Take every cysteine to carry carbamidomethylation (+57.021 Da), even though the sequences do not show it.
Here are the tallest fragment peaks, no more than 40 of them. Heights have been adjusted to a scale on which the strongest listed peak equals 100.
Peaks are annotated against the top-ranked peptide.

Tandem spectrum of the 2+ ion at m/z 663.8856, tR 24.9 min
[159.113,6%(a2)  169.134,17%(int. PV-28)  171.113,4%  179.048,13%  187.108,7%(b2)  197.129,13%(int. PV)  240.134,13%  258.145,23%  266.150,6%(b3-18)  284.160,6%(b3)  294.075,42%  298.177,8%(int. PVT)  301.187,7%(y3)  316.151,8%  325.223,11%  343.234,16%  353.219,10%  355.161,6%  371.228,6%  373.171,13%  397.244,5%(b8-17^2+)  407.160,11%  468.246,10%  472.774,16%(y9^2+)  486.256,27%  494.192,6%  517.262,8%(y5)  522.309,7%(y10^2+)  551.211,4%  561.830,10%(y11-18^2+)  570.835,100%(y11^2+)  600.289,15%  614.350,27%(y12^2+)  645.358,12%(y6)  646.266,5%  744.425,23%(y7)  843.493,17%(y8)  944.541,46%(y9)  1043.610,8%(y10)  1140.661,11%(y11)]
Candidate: VSPVTVVKSEGPK
Posterior probability: 99%
Also possible: -
Molecular formula: C59H103N15O19
Theoretical neutral mass: 1325.7555 Da
Bonds covered: 9 of 12
Measured neutral mass: 1325.757 Da
Order taken from the database: S9-E10, G11-K13

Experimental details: The sample: run type: standard. The experiment used HCD for fragmentation. These are synthetic peptides, not a digest.